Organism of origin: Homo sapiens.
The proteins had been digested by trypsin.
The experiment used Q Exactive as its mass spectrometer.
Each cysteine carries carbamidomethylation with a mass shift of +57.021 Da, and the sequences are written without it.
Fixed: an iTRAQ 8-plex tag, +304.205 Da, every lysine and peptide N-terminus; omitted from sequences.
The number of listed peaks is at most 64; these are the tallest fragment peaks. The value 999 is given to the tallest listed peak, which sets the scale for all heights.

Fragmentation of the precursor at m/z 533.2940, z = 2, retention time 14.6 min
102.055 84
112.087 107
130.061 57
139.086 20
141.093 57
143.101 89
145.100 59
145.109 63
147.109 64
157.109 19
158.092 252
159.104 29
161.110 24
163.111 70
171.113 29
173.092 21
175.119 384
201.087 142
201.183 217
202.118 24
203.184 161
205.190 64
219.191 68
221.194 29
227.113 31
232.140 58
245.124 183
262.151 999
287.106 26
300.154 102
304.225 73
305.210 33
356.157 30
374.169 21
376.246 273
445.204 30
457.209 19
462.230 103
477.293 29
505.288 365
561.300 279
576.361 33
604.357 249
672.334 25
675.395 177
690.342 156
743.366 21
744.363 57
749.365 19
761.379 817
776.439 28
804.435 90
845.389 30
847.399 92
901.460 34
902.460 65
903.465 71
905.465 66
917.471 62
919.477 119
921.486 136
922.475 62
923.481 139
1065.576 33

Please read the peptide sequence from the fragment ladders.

The precursor's neutral mass is 1064.573 Da, given m/z 533.2940 and charge 2+.

Beginning at water plus a proton (19.018), read the y ions from the C-terminus:
y1 175.119: +156.101 = R
y2 262.151: +87.032 = S
y4 462.230: +200.079 = maybe A + E; order not shown
y5 561.300: +99.070 = V
y6 690.342: +129.042 = E
The gap from the last y ion to the whole peptide (MH+) is 375.24, which corresponds to A with the terminal +304.21

Series: b; read from: N-terminus; start: a proton (1.007):
b1 376.246: +375.239 = A with the terminal +304.21
b2 505.288: +129.042 = E
b3 604.357: +99.069 = V
b4 675.395: +71.038 = A
b5 804.435: +129.040 = E
The gap from the last b ion to the whole peptide (MH+, less water) is 243.14, which corresponds to maybe R + S; order not shown

The assignment is AEVAESR, and calculation gives its mass as 1064.577 Da.

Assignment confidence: near certain, 99%
Annotation: {"262.15": "y2", "175.12": "y1", "505.29": "b2", "561.30": "y5", "376.25": "b1", "158.09": "y1-NH3", "604.36": "b3", "245.12": "y2-NH3", "675.40": "b4", "690.34": "y6", "201.09": "AE internal", "112.09": "imm(R-NH3)", "462.23": "y4", "300.15": "EVA internal", "804.44": "b5", "102.06": "imm(E)", "1065.58": "prec", "305.21": "cleaved tag", "576.36": "a3", "445.20": "y4-NH3", "477.29": "a2", "171.11": "VA internal", "776.44": "a5", "672.33": "y6-H2O", "374.17": "y3-NH3", "173.09": "AE-CO internal", "157.11": "y1-H2O"}